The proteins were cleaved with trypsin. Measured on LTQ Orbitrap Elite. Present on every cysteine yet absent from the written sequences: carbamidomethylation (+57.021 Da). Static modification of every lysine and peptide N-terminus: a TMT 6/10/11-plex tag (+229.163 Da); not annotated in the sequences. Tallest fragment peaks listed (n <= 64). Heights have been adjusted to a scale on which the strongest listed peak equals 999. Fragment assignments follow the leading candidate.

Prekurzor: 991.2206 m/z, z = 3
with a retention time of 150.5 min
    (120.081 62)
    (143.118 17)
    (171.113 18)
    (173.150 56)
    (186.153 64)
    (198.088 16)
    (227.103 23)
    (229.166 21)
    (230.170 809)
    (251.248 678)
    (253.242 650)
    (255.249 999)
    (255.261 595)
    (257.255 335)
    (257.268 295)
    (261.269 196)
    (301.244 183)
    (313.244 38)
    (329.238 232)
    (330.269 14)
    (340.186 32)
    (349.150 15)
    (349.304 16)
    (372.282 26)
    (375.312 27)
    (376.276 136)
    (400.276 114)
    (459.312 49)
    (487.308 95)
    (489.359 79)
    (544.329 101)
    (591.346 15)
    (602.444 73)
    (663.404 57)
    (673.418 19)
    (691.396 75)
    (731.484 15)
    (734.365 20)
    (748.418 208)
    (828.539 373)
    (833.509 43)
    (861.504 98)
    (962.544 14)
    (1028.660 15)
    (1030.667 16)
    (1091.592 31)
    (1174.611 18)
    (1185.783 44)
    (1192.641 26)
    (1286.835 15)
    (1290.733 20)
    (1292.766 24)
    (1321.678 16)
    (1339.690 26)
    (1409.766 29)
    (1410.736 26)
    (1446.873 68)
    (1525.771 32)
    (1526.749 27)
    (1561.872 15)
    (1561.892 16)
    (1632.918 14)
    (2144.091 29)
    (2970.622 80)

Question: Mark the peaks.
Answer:
120.081 → Imm-F
230.170 → tag ion
301.244 → a_1
329.238 → b_1
340.186 → int(PEL)
349.150 → int(SGFG)
372.282 → a_2
376.276 → y_1
400.276 → b_2
459.312 → a_3
487.308 → b_3
489.359 → y_2
544.329 → b_4
602.444 → y_3
663.404 → a_5
691.396 → b_5
731.484 → y_4
734.365 → int(DCTK)
748.418 → b_6
828.539 → y_5
833.509 → a_7
861.504 → b_7
1091.592 → b_9
1192.641 → b_10
1286.835 → y_7
1410.736 → b_12
1446.873 → y_8
1525.771 → b_13
1561.892 → y_9
2144.091 → b_16

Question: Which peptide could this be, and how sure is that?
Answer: VASGFGLETTFADCTKPELLK
Certainty: 99%
Next best: none in contention